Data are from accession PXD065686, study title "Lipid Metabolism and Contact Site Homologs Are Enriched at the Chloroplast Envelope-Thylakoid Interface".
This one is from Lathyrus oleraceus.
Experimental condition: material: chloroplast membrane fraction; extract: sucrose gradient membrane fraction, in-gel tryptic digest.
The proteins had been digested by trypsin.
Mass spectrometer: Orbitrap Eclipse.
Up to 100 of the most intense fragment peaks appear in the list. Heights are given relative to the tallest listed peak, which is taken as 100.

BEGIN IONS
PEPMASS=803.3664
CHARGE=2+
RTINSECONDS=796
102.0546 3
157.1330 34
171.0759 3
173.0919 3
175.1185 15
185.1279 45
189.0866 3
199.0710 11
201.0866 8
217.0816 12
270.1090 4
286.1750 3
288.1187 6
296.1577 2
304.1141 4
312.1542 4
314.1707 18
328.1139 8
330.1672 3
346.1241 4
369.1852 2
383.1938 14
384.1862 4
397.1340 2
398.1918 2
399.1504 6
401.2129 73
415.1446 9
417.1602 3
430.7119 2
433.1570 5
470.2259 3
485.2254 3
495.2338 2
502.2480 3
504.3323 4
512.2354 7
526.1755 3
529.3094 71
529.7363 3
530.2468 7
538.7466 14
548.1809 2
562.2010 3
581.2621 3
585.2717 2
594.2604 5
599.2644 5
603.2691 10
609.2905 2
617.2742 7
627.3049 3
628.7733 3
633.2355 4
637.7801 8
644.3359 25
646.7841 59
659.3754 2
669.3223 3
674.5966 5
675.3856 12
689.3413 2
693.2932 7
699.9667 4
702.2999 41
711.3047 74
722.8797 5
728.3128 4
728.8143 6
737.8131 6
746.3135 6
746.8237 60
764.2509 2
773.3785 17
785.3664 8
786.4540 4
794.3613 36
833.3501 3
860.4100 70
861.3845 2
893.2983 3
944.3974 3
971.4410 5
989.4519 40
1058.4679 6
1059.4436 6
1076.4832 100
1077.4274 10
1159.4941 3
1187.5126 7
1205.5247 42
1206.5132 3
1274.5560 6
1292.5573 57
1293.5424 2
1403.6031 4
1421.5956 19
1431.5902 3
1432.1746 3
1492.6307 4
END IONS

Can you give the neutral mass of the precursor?
Subtract 1.00728 from the m/z and multiply the result by 2: 1604.718 Da.

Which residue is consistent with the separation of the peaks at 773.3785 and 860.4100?
The gap comes to 87.0315. The residue that fits is serine (S), residue mass 87.0320.

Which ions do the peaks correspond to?
102.0546	imm. E
157.1330	a2
173.0919	internal AE-CO
175.1185	y1
185.1279	b2
189.0866	internal ES-CO
199.0710	internal ES-H2O
201.0866	internal AE
217.0816	internal ES
270.1090	internal AES-H2O
286.1750	a3
288.1187	internal AES
296.1577	b3-H2O
304.1141	internal SES
314.1707	b3
328.1139	internal ESE-H2O
346.1241	internal ESE
383.1938	b4-H2O
384.1862	y3-NH3
401.2129	y3
417.1602	internal AESE
430.7119	y7(2+)
433.1570	internal ESES
470.2259	internal EDKP
495.2338	y8(2+)
502.2480	a5
512.2354	b5-H2O
529.3094	y4
529.7363	y9-H2O(2+)
530.2468	b5
538.7466	y9(2+)
594.2604	b11-H2O(2+)
599.2644	b6-H2O
617.2742	b6
627.3049	y5-NH3
637.7801	y11-H2O(2+)
644.3359	y5
646.7841	y11(2+)
702.2999	y12-H2O(2+)
711.3047	y12(2+)
728.3128	b7-H2O
737.8131	y13-H2O(2+)
746.3135	b7
746.8237	y13(2+)
773.3785	y6
794.3613	p-H2O(2+)
833.3501	b8
860.4100	y7
971.4410	y8-H2O
989.4519	y8
1058.4679	y9-H2O
1076.4832	y9
1077.4274	b10
1187.5126	b11-H2O
1205.5247	b11
1274.5560	y11-H2O
1292.5573	y11
1403.6031	y12-H2O
1421.5956	y12
1492.6307	y13

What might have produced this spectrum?
LAESESESEDKPER [confident, 99%]

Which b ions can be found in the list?
b2, b3, b5, b6, b7, b8, b10 and b11.